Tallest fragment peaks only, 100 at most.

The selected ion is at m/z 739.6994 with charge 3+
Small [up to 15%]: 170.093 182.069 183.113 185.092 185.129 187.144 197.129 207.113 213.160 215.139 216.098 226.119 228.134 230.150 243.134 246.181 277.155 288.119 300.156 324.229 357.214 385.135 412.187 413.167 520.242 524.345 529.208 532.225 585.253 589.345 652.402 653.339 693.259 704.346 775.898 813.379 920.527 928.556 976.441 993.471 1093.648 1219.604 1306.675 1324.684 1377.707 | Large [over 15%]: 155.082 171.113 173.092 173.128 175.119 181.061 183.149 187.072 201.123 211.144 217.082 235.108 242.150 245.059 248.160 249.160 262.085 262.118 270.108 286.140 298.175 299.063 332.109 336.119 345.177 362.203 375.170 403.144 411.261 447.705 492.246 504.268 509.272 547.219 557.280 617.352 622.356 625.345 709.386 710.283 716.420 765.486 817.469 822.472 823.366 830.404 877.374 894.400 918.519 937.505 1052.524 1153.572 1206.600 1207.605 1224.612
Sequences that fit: {"NM[Oxidation]LGDYLAVATDDLSIFNTK": "99%"}
Modifications: oxidation on M2 | Formula: C97H153N23O34S | Precursor error: +4.2 ppm | Matched intensity: 63% | Bond coverage: 16 of 19 | Residues the ladder does not order: N1-M2, G4-D5, T19-K20
Identified fragments:
171.113 → int LG
173.092 → y3-NH3++
173.128 → int LS-CO
183.113 → int LS-H2O
185.129 → int LA
201.123 → int LS
216.098 → int NT
217.082 → int TD
230.150 → y2-H2O
242.150 → int AVA
245.059 → b2-NH3
248.160 → y2
249.160 → int YL-CO
262.085 → b2
262.118 → int FN
270.108 → int ATD-H2O
277.155 → int YL
286.140 → int LGD
288.119 → int ATD
332.109 → int TDD
336.119 → int GDY
345.177 → y3-NH3
362.203 → y3
375.170 → b3
403.144 → int ATDD
492.246 → y4-NH3
509.272 → y4
529.208 → b5-H2O
547.219 → b5
622.356 → y5
653.339 → y12-H2O++
693.259 → b6-NH3
709.386 → y6
710.283 → b6
822.472 → y7
823.366 → b7
830.404 → b8-CH4SO
877.374 → b8-NH3
894.400 → b8
937.505 → y8
976.441 → b9-NH3
993.471 → b9
1052.524 → y9
1153.572 → y10
1206.600 → y11-H2O
1207.605 → y11-H2O isotope
1224.612 → y11

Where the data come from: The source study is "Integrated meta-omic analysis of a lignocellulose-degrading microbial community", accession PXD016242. Recorded for this sample: organism: SEM1b microbial consortium (Ruminiclostridium thermocellum, Coprothermobacter proteolyticus, Methanothermobacter thermautotrophicus and others); material: cells from culture; medium: spruce cellulose medium; time: 23 h. The peptides come from proteins digested with trypsin. Run on Q Exactive, fragmented with HCD.